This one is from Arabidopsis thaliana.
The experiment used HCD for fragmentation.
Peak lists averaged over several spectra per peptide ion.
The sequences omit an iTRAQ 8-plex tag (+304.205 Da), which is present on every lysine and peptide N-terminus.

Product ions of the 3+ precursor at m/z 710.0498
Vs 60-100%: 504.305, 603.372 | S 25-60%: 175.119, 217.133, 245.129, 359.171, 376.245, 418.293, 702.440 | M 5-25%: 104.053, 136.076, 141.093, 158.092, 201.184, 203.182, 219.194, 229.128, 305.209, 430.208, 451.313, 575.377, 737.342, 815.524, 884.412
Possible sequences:
- AQVVIPFNAFGTMAMAR (confidence 0.99)
Elemental formula: C89[13C]7H154N25[15N]O24S2
Intensity explained: 82%
Bond coverage: 8 of 16
Protein: Peptidyl-prolyl cis-trans isomerase CYP38, chloroplastic (CYP38, Q9SSA5)
Location: 345-361
Organism: Arabidopsis thaliana
Stretches of unproven order: P6-A9, G11-A16
Matched peaks:
- y(1), 175.119
- y(7), 737.342
- y(8), 884.412
- b(1), 376.245
- b(2), 504.305
- b(3), 603.372
- b(4), 702.440
- b(5), 815.524
- y(1)-NH3, 158.092
- y(2)-NH3, 229.128
- a(3), 575.377
- int(PF-CO), 217.133
- int(PF), 245.129
- int(PFN), 359.171
- int(PFNA), 430.208
- Imm-M, 104.053
- cleaved tag, 305.209